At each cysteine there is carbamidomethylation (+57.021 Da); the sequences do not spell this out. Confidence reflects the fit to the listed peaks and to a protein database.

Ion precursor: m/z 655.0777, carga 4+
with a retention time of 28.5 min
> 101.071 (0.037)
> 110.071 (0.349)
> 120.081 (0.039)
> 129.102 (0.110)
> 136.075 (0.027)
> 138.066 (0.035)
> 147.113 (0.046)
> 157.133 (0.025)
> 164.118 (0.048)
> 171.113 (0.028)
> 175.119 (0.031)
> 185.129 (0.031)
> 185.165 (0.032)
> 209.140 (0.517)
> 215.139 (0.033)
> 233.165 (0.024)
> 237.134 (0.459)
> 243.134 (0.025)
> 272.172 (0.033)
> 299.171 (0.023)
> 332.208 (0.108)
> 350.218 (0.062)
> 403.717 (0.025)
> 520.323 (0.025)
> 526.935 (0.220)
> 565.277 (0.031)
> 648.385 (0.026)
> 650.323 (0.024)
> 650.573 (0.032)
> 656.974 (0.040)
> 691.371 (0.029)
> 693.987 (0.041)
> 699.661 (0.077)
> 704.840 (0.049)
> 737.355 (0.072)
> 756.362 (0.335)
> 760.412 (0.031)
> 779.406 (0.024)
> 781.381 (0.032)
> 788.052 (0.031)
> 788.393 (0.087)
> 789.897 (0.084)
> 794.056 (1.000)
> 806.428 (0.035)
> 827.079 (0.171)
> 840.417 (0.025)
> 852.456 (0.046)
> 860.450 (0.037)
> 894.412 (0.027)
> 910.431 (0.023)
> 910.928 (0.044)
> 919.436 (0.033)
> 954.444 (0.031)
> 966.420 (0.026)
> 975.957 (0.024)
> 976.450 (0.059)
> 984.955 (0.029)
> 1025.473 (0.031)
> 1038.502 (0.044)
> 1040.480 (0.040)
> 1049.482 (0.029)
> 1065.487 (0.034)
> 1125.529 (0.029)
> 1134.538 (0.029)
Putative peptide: HVIGLQM[Oxidation]GSNRGASQAGMTGYGRPR
Match confidence: 85%
Error: +2.1 ppm
Bonds covered: 8 of 24
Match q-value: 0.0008
Order taken from the database: H1-V2, G4-L5, M7-R11, G12-M18, T19-R23
Fragment assignments: 101.07 Q immonium, 110.07 H immonium, 136.08 Y immonium, 175.12 y1, 209.14 a2, 237.13 b2, 272.17 y2, 299.17 internal-GLQ, 332.21 b3-H2O, 350.22 b3, 403.72 y7++, 520.32 b5, 648.39 b6, 650.57 precursor-H2O++++, 704.84 y14++, 806.43 y7, 1040.48 y20-H2O++, 1049.48 y20++, 1125.53 y22-H2O++, 1134.54 y22++

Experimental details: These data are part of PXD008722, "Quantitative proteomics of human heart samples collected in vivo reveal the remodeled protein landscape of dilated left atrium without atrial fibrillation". The sample under study is from Homo sapiens. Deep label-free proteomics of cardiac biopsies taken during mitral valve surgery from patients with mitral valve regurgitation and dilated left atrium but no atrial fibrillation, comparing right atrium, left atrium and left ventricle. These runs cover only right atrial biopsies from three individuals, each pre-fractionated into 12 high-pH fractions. Sample conditions: material: right atrium biopsy; clinical group: mitral valve regurgitation; fraction: 5. Proteolytic enzyme: trypsin. Fragmentation by HCD; spectra measured on Q Exactive.